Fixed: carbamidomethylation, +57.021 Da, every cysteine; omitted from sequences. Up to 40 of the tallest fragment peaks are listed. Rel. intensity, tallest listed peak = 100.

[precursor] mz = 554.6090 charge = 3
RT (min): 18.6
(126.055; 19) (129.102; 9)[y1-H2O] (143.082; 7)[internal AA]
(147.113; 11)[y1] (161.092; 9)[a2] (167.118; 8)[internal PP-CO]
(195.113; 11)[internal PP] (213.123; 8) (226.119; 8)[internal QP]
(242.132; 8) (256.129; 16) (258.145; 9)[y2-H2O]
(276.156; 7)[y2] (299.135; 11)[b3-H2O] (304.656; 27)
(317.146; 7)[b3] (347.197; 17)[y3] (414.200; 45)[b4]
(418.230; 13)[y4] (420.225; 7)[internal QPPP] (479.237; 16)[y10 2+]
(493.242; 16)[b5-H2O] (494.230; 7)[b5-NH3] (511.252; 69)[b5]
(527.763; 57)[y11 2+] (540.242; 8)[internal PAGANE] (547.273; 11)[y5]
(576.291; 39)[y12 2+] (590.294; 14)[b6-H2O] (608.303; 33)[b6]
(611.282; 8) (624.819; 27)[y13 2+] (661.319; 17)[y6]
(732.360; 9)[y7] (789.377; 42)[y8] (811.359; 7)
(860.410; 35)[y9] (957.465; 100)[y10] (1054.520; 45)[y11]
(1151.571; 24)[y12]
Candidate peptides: {"TSQPPPPPAGANEAAEK": "confident"}
Chemical formula: C71H112N20O26
Calculated mass: 1660.8057 Da
Intensity explained: 89%
Cleavages seen: 14 of 16
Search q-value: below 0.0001
Source protein: biotin synthase (FUG_LOCUS431632, A0A4E9EF55)
Measured neutral mass: 1660.805 Da

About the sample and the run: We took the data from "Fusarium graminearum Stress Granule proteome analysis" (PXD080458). The sample was taken from Fusarium graminearum. Conditions of this sample: extract: stress granule-enriched fraction. enzyme=trypsin. The data come from Q Exactive.